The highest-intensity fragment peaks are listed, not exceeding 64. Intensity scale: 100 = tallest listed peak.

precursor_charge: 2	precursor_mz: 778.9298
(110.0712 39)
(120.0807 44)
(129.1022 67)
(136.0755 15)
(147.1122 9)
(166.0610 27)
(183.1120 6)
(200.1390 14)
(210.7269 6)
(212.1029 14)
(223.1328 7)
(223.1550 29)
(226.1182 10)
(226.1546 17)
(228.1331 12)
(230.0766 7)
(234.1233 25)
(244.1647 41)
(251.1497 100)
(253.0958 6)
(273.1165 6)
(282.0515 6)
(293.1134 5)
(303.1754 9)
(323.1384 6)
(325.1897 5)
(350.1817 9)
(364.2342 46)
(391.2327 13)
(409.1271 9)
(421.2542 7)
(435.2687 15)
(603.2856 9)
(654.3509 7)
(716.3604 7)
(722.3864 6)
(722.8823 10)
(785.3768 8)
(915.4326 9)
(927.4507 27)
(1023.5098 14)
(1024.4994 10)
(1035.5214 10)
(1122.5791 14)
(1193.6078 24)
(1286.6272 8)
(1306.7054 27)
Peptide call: IHLAVTEMASLFPK
Match confidence: high
Alternatives: -
Explained intensity: 65%
Cleavages seen: 8 of 13
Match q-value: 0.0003
Observed mass: 1555.845 Da
Order taken from the database: T6-L11
Ion assignments: 110.07: H immonium; 120.08: F immonium; 129.10: y_1-H2O; 147.11: y_1; 223.16: a_2; 226.15: y_2-H2O; 244.16: y_2; 251.15: b_2; 364.23: b_3; 391.23: y_3; 421.25: internal-HLAV; 435.27: b_4; 722.39: y_13(2+); 722.88: y_13(2+)+i; 1023.51: y_9; 1035.52: b_10-H2O; 1122.58: y_10; 1193.61: y_11; 1306.71: y_12

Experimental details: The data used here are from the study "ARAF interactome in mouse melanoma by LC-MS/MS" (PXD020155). Species: Mus musculus. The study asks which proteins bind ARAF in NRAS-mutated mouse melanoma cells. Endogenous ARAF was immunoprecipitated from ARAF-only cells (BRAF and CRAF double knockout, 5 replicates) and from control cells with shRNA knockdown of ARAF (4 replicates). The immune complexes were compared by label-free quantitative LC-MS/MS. The sample: strain: NRAS-mutated mouse melanoma cells; material: cultured melanoma cells; medium: HAM F-12 with 10% fetal bovine serum; extract: anti-ARAF immunoprecipitation, on-bead tryptic digest. Protease for the digest: trypsin. Instrument used: Q Exactive HF-X. Fragmentation used: HCD.